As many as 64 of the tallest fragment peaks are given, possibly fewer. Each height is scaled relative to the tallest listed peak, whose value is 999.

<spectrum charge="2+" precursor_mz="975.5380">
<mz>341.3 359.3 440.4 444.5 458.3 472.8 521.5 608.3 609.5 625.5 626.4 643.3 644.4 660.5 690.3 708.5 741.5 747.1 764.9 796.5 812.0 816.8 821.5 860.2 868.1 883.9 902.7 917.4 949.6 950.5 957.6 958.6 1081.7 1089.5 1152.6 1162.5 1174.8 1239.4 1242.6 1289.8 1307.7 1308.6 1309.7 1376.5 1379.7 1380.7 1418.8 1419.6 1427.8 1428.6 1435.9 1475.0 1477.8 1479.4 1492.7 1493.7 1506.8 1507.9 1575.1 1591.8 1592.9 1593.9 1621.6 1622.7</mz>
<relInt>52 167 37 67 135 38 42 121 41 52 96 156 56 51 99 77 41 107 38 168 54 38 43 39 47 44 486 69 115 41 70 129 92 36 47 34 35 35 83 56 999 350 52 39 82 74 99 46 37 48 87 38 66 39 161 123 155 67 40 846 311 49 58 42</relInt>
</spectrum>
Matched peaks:
| m/z | ion |
|---|---|
| 359.3 | y3 |
| 458.3 | y4 |
| 708.5 | y6 |
| 821.5 | y7 |
| 1081.7 | y9 |
| 1307.7 | y11 |
| 1435.9 | y12 |
| 1506.8 | y13 |
| 868.1 | y15²⁺ |
| 643.3 | b6 |
| 1242.6 | b11 |
| 1379.7 | b12 |
| 1492.7 | b13 |
| 747.1 | b13²⁺ |
| 1591.8 | b14 |
| 796.5 | b14²⁺ |
| 902.7 | b16²⁺ |
| 341.3 | y3-H2O |
| 440.4 | y4-H2O |
| 1289.8 | y11-H2O |
| 1418.8 | y12-NH3 |
| 625.5 | b6-H2O |
| 626.4 | b6-NH3 |
| 1475.0 | b13-H2O |
| 690.3 | y6-H2O or b12²⁺ |
| 644.4 | b6 M+1 |
| 1308.6 | y11 M+1 |
| 1380.7 | b12 M+1 |
| 1419.6 | y12-NH3 M+1 |
| 1493.7 | b13 M+1 |
| 1507.9 | y13 M+1 |
| 1592.9 | b14 M+1 |
Best candidate: SKLDAQPELFIHIVPDK
Confidence in the match: high
Mods: none
Molecular formula: C90H144N22O26
Calculated mass: 1949.0622 Da
Error: -0.4 ppm
Explained intensity: 76%
Backbone bonds with an ion: 11 of 16
Residues the ladder does not order: S1-K2, L3-D4, P7-E8, L9-F10, P15-D16

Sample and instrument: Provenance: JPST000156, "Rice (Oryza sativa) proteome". Sample origin: Oryza sativa. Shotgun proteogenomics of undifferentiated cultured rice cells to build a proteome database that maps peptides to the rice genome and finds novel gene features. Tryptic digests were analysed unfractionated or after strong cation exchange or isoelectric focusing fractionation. The sample: material: undifferentiated cultured cells; extract: tryptic digest. Proteins were digested with trypsin. Recorded on LTQ Orbitrap. Low-resolution MS/MS; allow 0.5 m/z on fragment masses.